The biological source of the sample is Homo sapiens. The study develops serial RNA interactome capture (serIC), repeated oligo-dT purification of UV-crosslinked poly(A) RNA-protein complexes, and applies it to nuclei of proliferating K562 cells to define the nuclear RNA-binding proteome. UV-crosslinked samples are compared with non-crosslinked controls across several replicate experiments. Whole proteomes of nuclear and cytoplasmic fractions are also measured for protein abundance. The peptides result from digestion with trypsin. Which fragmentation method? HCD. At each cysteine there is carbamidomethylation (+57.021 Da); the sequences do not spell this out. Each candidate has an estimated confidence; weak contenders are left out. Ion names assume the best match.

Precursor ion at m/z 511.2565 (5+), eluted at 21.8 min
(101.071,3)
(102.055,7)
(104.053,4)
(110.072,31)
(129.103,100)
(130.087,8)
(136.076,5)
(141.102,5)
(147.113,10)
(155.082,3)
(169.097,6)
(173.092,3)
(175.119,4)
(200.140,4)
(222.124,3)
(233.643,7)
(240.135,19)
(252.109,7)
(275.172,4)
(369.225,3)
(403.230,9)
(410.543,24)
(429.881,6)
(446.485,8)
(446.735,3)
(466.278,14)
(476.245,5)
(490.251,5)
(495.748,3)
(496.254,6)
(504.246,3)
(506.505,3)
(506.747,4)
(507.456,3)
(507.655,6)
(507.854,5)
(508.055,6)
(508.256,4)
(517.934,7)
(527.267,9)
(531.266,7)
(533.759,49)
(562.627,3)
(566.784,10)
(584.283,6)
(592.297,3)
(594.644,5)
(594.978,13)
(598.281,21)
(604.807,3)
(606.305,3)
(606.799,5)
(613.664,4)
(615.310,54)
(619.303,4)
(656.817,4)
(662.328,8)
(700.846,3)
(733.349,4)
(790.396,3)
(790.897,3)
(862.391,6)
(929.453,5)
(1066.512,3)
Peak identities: 129.103 [y1-H2O], 615.310 [y13²⁺], 533.759 [b9²⁺], 110.072 [imm H], 410.543 [y13³⁺], 598.281 [b10²⁺], 240.135 [int PAA], 566.784 [y12²⁺], 147.113 [y1], 403.230 [y5], 130.087 [y1-NH3], 662.328 [b11²⁺], 252.109 [b2], 531.266 [y11²⁺], 102.055 [imm E], 169.097 [int PA], 507.655 [parent-H2O⁵⁺], 508.055 [parent-NH3⁵⁺ iso1], 496.254 [y15³⁺], 862.391 [y9], 606.799 [y13-NH3²⁺], 476.245 [b8²⁺], 141.102 [int PA-CO], 507.854 [parent-NH3⁵⁺], 508.256 [parent-NH3⁵⁺ iso2], 619.303 [y7], 733.349 [y8], 104.053 [imm M], 275.172 [y3], 200.140 [y2-H2O], 495.748 [y10²⁺], 1066.512 [b9], 606.305 [y13-H2O²⁺]
Candidate sequences:
#1 HNIRLMGEDEKPAAKENSEGAGAK (secure, 99%)
Precursor mass error: +0.5 ppm
Cleavages seen: 14 of 23
Precursor neutral mass: 2551.246 Da